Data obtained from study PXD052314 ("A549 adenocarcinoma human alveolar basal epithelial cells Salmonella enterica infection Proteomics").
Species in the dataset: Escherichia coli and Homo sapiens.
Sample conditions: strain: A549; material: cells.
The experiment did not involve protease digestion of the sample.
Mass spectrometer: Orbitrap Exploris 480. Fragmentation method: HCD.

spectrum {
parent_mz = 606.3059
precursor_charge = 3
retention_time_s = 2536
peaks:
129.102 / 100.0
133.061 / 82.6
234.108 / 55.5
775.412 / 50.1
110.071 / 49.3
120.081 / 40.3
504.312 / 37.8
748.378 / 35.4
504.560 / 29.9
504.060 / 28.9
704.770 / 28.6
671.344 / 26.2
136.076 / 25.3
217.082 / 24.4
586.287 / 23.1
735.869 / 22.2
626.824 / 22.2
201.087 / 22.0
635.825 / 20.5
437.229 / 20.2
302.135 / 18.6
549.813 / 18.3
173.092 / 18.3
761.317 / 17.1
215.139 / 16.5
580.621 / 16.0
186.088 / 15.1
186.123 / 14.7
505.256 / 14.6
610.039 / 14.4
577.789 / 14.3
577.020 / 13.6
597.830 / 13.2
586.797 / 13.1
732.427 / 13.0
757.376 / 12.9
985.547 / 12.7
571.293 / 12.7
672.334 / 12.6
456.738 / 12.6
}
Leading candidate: AEKAYHEQLTVAEITN
Confidence: 0.90
Competing matches: none
Modified residues: none
Matched intensity: 38%
Bond coverage: 7 of 15
Source protein: Tubulin alpha-1C chain (TUBA1C, Q9BQE3)
Taxon: Homo sapiens
Neutral mass: 1815.896 Da
Order not fixed by the main ion series: A1-E2, K3-T10
Labelled peaks:
y1: 133.061
y2: 234.108
b2: 201.087
b10(2+): 586.287
b11(2+): 635.825
b12(2+): 671.344
b13(2+): 735.869
y2-NH3: 217.082
b11-H2O(2+): 626.824
a2: 173.092
imm. H: 110.071
imm. Y: 136.076